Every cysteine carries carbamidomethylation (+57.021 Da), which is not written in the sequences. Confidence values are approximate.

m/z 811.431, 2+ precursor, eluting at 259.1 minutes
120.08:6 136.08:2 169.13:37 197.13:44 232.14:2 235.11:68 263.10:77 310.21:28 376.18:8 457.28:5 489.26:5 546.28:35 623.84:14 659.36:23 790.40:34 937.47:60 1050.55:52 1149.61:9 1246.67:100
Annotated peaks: 232.14 y2 +GR; 489.26 y4 +AW; 546.28 y5 +G; 659.36 y6 +I; 790.40 y7 +M; 937.47 y8 +F; 1050.55 y9 +L; 1149.61 y10 +V; 1246.67 y11 +P; 623.84 y11++; 263.10 b2 +DF; 376.18 b3 +L; 235.11 a2; 169.13 int(PV-CO); 197.13 int(PV); 310.21 int(LPV); 457.28 int(FLPV); 120.08 immonium F
Candidate peptides: {"DFLPVLFMIGAWGR": "99%"}
Bond coverage: 10 of 13; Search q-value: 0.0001; Protein match: HTH hxlR-type domain-containing protein (PP_2987, Q88IL2); Organism: Pseudomonas putida; Order taken from the database: D1-F2, A11-W12, G13-R14

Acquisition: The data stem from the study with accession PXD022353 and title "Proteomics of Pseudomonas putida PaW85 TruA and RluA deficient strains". Sample species: Pseudomonas putida KT2440. Sample details: strain: PaW85 (KT2440 isogenic); material: whole cells; genotype: truA deletion; medium: M9 glucose + casamino acids; time: mid-log phase. The digest was prepared with trypsin. These spectra were measured on LTQ Orbitrap XL.